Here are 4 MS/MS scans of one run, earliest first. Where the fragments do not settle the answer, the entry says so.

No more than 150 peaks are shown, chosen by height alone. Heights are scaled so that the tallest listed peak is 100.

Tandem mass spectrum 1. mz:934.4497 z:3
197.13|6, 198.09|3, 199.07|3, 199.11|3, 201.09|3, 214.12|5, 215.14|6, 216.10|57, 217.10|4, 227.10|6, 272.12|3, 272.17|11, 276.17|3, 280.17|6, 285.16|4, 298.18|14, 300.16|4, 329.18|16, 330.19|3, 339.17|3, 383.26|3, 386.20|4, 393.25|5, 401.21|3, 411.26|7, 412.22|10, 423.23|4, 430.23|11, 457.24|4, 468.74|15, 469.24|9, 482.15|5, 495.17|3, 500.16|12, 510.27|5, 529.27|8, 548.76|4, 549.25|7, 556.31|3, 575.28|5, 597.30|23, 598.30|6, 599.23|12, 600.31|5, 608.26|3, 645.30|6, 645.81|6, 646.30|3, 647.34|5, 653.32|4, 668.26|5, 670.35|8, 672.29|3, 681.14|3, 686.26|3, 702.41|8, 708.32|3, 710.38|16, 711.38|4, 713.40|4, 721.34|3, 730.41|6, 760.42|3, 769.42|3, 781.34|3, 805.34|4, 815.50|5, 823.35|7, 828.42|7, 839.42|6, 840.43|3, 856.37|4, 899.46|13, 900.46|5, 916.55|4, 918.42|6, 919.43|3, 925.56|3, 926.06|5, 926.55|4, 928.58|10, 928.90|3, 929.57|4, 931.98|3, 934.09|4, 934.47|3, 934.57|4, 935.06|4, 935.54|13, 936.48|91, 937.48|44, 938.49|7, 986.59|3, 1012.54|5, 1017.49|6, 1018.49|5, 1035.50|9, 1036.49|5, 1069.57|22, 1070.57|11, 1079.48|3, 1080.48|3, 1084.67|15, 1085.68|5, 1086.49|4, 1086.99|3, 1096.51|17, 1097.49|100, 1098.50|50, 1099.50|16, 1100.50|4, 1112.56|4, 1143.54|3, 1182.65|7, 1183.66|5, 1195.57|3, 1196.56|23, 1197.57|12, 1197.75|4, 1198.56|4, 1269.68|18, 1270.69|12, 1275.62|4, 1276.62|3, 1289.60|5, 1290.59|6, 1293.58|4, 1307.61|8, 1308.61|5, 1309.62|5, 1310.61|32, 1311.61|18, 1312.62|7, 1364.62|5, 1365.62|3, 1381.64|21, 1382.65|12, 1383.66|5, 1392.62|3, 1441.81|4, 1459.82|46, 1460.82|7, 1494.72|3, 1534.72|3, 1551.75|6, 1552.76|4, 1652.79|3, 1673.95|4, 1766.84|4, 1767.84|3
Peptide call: SQLTYDDIVNTGLAN[Deamidated]VC[Carbamidomethyl]PEISSFTR
ID confidence: 0.85
Lower-ranked matches: another sequence or form [0.15]
Modified residues: deamidation on N15 and carbamidomethylation on C17
Chemical formula: C120H189N31O44S
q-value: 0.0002
Protein match: Photosystem II extrinsic protein O (psbO, P10549)
Residues: 32-56
Neutral mass: 2800.327 Da
Explained peaks: 197.13 (int(LT-18)), 198.09 (b2-18), 199.07 (b2-17), 199.11 (int(PE-28)), 214.12 (int(VN)), 215.14 (int(LT)), 216.10 (b2), 217.10 (b2 13C), 227.10 (int(PE)), 276.17 (y2), 300.16 (int(LAN[Deamidated])), 329.18 (b3), 330.19 (b3 13C), 386.20 (int(NTGL)), 412.22 (b4-18), 423.23 (y3), 430.23 (b4), 468.74 (y8^2+), 469.24 (y8^2+ 13C), 495.17 (int(TYDD)), 510.27 (y4), 548.76 (y9^2+), 575.28 (b5-18), 597.30 (y5), 598.30 (y5 13C), 708.32 (b6), 710.38 (y6), 711.38 (y6 13C), 805.34 (b7-18), 823.35 (b7), 839.42 (y7), 840.43 (y7 13C), 918.42 (b8-18), 936.48 (y8), 937.48 (y8 13C), 938.49 (y8 13C2), 1017.49 (b9-18), 1018.49 (b9-18 13C), 1035.50 (b9), 1036.49 (b9 13C), 1079.48 (y9-17), 1096.51 (y9), 1195.57 (y10), 1289.60 (b12-18), 1290.59 (b12-17), 1293.58 (y11-17), 1307.61 (b12), 1308.61 (b12 13C), 1309.62 (b12 13C2), 1310.61 (y11), 1311.61 (y11 13C), 1312.62 (y11 13C2), 1364.62 (y12-17), 1365.62 (y12-17 13C), 1381.64 (y12), 1382.65 (y12 13C), 1383.66 (y12 13C2), 1494.72 (y13), 1534.72 (y14-17), 1551.75 (y14), 1552.76 (y14 13C), 1652.79 (y15), 1766.84 (y16), 1767.84 (y16 13C)

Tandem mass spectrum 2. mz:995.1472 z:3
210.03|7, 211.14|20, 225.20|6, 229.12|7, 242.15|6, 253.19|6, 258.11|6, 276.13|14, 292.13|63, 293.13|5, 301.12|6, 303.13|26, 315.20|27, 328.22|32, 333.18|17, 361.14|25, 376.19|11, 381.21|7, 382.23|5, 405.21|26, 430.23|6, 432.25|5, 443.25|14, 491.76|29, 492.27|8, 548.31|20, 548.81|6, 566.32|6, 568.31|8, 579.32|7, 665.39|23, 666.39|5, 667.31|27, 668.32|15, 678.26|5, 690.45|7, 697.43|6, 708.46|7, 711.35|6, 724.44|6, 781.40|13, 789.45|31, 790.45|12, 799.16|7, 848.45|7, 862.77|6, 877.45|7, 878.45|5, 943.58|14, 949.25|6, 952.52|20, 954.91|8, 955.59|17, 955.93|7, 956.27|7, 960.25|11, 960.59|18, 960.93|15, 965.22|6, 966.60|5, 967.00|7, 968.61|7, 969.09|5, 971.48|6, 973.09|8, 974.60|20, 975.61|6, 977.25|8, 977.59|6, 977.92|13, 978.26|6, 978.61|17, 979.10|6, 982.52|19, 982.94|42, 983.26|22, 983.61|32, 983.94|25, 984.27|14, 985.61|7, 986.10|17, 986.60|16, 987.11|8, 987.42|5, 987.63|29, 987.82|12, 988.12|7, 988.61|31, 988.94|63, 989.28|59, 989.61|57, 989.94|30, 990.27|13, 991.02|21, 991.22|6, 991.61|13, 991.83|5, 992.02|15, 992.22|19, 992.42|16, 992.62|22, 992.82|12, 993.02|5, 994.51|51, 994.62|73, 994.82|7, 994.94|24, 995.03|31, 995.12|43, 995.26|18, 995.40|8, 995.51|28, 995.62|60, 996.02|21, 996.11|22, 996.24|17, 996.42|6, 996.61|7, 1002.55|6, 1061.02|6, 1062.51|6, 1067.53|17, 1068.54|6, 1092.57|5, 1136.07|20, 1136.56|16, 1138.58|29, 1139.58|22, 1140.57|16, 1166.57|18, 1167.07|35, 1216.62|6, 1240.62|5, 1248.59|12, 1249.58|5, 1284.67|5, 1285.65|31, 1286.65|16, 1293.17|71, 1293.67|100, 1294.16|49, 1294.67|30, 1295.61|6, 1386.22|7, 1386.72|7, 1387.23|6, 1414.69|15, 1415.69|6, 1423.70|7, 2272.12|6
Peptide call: GLHTIGMAGNN[Deamidated]GGLFQEFADYPLFVADK
ID confidence: 0.80
Lower-ranked matches: GLHTIGMAGN[Deamidated]NGGLFQEFADYPLFVADK [0.10]
Protein match: Phosphoheptose isomerase (gmhA, Q55797)
Residues: 133-160
Neutral mass: 2982.420 Da
Explained peaks for the leading candidate: 333.18 (y3), 432.25 (y4), 579.32 (b6), 781.40 (b8), 789.45 (y7), 790.45 (y7 13C), 952.52 (y8), 1067.53 (y9), 1068.54 (y9 13C), 1138.58 (y10), 1139.58 (y10 13C), 1285.65 (y11), 1286.65 (y11 13C), 1414.69 (y12), 1415.69 (y12 13C), 1423.70 (b15-18)

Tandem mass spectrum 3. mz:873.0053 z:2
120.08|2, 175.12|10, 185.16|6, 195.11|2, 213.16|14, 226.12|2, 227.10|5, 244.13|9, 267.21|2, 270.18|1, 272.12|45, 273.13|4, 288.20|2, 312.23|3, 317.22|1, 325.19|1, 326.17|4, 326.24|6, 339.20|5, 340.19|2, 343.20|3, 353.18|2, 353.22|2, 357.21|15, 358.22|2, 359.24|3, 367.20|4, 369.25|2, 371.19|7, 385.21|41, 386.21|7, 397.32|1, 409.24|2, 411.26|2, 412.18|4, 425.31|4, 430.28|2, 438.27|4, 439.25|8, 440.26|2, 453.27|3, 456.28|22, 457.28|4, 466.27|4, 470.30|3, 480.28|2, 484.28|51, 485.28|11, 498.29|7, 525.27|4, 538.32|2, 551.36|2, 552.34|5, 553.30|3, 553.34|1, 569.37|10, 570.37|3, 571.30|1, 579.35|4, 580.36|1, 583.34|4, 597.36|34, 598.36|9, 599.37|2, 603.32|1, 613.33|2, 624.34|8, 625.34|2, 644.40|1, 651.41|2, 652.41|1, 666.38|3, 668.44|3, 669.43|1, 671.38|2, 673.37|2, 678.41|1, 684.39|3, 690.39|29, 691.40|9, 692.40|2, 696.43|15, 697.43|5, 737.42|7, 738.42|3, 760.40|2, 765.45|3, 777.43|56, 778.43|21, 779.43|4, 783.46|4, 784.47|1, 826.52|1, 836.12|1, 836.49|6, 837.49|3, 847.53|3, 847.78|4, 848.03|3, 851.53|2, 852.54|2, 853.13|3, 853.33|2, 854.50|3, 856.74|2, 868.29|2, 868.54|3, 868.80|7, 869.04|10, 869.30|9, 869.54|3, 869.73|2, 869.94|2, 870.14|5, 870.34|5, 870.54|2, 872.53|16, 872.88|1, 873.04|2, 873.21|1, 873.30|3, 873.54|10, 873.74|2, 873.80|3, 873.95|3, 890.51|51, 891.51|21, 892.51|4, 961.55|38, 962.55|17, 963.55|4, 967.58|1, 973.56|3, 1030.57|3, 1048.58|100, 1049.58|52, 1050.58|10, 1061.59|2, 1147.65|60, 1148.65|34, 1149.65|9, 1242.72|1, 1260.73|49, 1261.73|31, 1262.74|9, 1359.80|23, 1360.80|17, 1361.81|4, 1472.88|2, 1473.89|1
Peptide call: N[Deamidated]GVIVLVSAISPYAAIR isolated at M+1
ID confidence: 0.90
Modified residues: deamidation on N1
Chemical formula: C80H134N20O23
Protein match: Probable adenylyl-sulfate kinase (cysC, P72940)
Residues: 76-92
Neutral mass: 1743.996 Da (M+1 peak)
Explained peaks: 175.12 (y1), 185.16 (int(VI-28)), 213.16 (int(VI)), 244.13 (a3), 270.18 (int(GVI)), 272.12 (b3), 273.13 (b3 13C), 288.20 (y2), 312.23 (int(VIV)), 326.24 (int(IVL)), 357.21 (a4), 358.22 (a4 13C), 359.24 (y3), 367.20 (b4-18), 369.25 (int(GVIV)), 385.21 (b4), 386.21 (b4 13C), 425.31 (int(VIVL)), 430.28 (y4), 456.28 (a5), 457.28 (a5 13C), 466.27 (b5-18), 484.28 (b5), 485.28 (b5 13C), 569.37 (a6), 570.37 (a6 13C), 579.35 (b6-18), 580.36 (b6-18 13C), 597.36 (b6), 598.36 (b6 13C), 599.37 (b6 13C2), 668.44 (a7), 673.37 (y6-17), 690.39 (y6), 691.40 (y6 13C), 692.40 (y6 13C2), 696.43 (b7), 697.43 (b7 13C), 760.40 (y7-17), 765.45 (b8-18), 777.43 (y7), 778.43 (y7 13C), 779.43 (y7 13C2), 783.46 (b8), 784.47 (b8 13C), 836.49 (b9-18), 837.49 (b9-18 13C), 854.50 (b9), 890.51 (y8), 891.51 (y8 13C), 892.51 (y8 13C2), 961.55 (y9), 962.55 (y9 13C), 963.55 (y9 13C2), 967.58 (b10), 1030.57 (y10-18), 1048.58 (y10), 1049.58 (y10 13C), 1050.58 (y10 13C2), 1147.65 (y11), 1148.65 (y11 13C), 1149.65 (y11 13C2), 1242.72 (y12-18), 1260.73 (y12), 1261.73 (y12 13C), 1262.74 (y12 13C2), 1359.80 (y13), 1360.80 (y13 13C), 1361.81 (y13 13C2), 1472.88 (y14), 1473.89 (y14 13C)

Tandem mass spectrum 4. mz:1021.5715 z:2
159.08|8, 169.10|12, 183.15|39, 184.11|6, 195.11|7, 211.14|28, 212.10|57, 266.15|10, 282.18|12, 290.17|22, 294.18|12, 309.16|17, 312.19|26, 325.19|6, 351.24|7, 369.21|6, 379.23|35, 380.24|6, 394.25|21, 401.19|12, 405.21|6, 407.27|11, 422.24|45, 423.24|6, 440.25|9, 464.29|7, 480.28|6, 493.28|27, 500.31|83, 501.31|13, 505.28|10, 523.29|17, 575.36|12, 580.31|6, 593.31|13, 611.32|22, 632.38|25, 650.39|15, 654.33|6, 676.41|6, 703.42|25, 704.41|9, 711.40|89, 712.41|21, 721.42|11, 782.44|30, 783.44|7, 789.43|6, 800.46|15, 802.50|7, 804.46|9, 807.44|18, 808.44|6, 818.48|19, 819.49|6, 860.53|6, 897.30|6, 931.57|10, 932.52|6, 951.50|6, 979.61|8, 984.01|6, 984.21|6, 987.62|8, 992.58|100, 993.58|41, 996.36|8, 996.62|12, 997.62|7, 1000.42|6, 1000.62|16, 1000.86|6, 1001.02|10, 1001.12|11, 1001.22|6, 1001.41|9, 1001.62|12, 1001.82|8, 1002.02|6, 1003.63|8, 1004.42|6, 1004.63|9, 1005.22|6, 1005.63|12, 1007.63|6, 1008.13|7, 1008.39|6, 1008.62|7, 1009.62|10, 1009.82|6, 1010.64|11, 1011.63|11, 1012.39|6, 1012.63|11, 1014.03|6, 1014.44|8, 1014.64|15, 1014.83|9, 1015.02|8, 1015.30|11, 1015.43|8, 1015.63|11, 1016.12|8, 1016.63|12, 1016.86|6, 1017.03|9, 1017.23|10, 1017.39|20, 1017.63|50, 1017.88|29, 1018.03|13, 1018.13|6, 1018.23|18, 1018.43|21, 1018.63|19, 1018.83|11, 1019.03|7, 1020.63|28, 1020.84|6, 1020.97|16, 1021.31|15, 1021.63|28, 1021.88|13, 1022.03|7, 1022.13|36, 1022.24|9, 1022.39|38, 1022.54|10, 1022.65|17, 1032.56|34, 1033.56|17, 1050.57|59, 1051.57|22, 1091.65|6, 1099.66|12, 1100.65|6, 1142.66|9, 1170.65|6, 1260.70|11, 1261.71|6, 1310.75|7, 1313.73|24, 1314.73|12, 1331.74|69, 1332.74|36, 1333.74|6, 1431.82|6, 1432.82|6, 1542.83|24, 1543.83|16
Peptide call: MTPAPLPVGSVPLAPNPITGL
ID confidence: 0.90
Modified residues: none
Chemical formula: C94H156N22O26S
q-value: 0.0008
Protein match: Slr1406 protein (slr1406, P73592)
Residues: 114-134
Neutral mass: 2041.128 Da
Peptide ends: one end was not made by the enzyme
Explained peaks: 266.15 (int(PAP)), 282.18 (int(APL)), 290.17 (y3), 294.18 (int(PIT-18)), 309.16 (int(PNP)), 312.19 (int(PIT)), 325.19 (int(NPI)), 369.21 (int(PITG)), 379.23 (int(PAPL)), 380.24 (int(PAPL) 13C), 401.19 (b4), 407.27 (int(PLPV)), 422.24 (int(PNPI)), 423.24 (int(PNPI) 13C), 440.25 (int(PVGSV)), 464.29 (int(PLPVG)), 493.28 (int(PLAPN)), 500.31 (y5), 501.31 (y5 13C), 523.29 (int(PNPIT)), 575.36 (int(PAPLPV)), 580.31 (int(PNPITG)), 593.31 (b6-18), 611.32 (b6), 711.40 (y7), 712.41 (y7 13C), 782.44 (y8), 783.44 (y8 13C), 789.43 (b8-18), 807.44 (b8), 808.44 (b8 13C), 951.50 (b10), 992.58 (y10), 993.58 (y10 13C), 1032.56 (b11-18), 1033.56 (b11-18 13C), 1050.57 (b11), 1051.57 (b11 13C), 1091.65 (y11), 1260.70 (b13), 1261.71 (b13 13C), 1313.73 (b14-18), 1314.73 (b14-18 13C), 1331.74 (b14), 1332.74 (b14 13C), 1333.74 (b14 13C2), 1431.82 (y15), 1432.82 (y15 13C), 1542.83 (b16), 1543.83 (b16 13C)

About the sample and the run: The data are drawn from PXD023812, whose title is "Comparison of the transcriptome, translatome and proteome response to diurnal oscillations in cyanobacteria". The sample derives from Synechocystis sp. PCC 6803 substr. GT-I. Sample conditions: strain: PCC 6803 substrain GT-I; material: cells; medium: BG-11; setting: turbidostat photobioreactor, artificial day-night light regime, 7% CO2. enzyme=trypsin. Fragmentation by HCD; spectra measured on Q Exactive HF.